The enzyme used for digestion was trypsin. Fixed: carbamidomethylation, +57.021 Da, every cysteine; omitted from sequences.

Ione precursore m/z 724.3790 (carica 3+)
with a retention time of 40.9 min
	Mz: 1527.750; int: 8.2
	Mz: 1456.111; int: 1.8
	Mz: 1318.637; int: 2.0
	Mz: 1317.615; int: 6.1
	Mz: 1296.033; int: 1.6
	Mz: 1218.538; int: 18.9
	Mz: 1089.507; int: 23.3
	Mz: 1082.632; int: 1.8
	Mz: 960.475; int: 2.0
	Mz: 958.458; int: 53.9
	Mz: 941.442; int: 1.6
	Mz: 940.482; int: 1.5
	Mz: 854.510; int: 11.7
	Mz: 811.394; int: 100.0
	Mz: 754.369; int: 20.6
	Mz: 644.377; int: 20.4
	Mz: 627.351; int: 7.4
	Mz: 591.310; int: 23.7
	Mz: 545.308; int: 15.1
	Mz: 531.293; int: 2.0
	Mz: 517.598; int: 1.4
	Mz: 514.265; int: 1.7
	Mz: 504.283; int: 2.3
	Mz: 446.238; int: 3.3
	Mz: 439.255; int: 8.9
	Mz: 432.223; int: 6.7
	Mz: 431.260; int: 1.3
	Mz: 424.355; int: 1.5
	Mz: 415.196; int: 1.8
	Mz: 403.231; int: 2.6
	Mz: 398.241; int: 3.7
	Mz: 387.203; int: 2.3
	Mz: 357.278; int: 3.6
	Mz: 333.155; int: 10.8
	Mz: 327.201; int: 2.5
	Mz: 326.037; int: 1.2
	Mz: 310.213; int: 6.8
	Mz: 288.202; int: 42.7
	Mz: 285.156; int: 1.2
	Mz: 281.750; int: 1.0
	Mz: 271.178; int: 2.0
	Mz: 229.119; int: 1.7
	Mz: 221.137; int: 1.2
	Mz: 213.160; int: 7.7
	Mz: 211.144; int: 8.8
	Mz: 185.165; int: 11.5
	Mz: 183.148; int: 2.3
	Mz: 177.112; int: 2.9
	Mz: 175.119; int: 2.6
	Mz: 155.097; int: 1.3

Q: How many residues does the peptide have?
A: 19 amino acid residues.

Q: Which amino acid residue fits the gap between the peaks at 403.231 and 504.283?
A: Observed difference: 101.052. Matching residue: threonine (T). Residue mass: 101.048.

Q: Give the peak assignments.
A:
175.119	y1 +R
288.202	y2 +L
403.231	y3 +D
504.283	y4 +T
591.310	y5 +S
754.369	y6 +Y
811.394	y7 +G
958.458	y8 +F
1089.507	y9 +M
1218.538	y10 +E
1317.615	y11 +V
1527.750	y13 +PL
213.160	b2 +IV
327.201	b3 +N
398.241	b4 +A
545.308	b5 +F
644.377	b6 +V
854.510	b8 +PL
1082.632	b10 +VE
271.178	y2-NH3
941.442	y8-NH3
627.351	b6-NH3
185.165	a2
183.148	internal PL-CO
211.144	internal PL
229.119	internal VE
285.156	internal VNA
310.213	internal VPL
333.155	internal NAF
432.223	internal VNAF
439.255	internal PLVE

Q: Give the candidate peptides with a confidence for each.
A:
* IVNAFVPLVEMFGYSTDLR [confident, 99%]

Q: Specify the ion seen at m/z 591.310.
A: Identity of m/z 591.310: y5 - the last 5 residues (STDLR), charge 1+.

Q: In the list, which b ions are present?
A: b2, b3, b4, b5, b6, b8 and b10.

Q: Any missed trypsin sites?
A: None were missed.

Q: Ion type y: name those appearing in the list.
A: y1, y2, y3, y4, y5, y6, y7, y8, y9, y10, y11 and y13.